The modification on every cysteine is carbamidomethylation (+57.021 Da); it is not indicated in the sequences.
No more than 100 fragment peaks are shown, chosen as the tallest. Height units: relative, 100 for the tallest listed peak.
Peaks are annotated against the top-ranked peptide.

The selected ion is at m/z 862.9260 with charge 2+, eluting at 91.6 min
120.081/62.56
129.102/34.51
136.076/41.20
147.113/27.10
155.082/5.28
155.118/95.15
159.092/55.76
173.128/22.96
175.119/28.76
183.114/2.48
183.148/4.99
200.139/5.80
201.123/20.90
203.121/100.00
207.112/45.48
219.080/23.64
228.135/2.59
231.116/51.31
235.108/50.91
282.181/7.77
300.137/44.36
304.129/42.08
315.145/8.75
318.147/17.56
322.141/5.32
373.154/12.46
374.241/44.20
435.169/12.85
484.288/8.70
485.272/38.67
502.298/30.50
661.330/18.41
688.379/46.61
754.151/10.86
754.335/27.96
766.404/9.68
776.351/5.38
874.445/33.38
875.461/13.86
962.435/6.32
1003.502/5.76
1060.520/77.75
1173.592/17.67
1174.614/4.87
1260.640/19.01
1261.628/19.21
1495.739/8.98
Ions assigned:
y1: 147.113
y3: 374.241
y4: 502.298
y5: 688.379
y6: 874.445
y7: 1003.502
y8: 1060.520
y9: 1173.592
y10: 1260.640
b2: 231.116
b3: 318.147
y1-H2O: 129.102
y4-H2O: 484.288
y4-NH3: 485.272
b3-H2O: 300.137
a2: 203.121
int. SI-CO: 173.128
int. SI-H2O: 183.114
int. NL-CO: 200.139
int. SI: 201.123
int. SF-CO: 207.112
int. MS: 219.080
int. NL: 228.135
int. SF: 235.108
int. SFS-H2O: 304.129
int. WQ: 315.145
int. SFS: 322.141
F immonium: 120.081
W immonium: 159.092
Leading candidate: VMSFSIGEWWQNLK
How sure: very high
Close rivals: nothing close
Theoretical neutral mass: 1723.8392 Da
Precursor error: -1.0 ppm
Matched intensity: 74%
Bond coverage: 11 of 13
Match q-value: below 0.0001

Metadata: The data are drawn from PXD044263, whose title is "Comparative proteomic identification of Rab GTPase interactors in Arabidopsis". The sample material stems from Arabidopsis thaliana. Experimental condition: strain: Col-0; material: roots; treatment: naphthyl acetic acid; dose: 5 µM; time: 3 days after treatment (17 days growth); medium: 0.3x Murashige and Skoog, 1% sucrose, liquid; extract: anti-GFP co-immunoprecipitation of crosslinked microsomes. Proteins were proteolysed with trypsin. Data acquired on Q Exactive.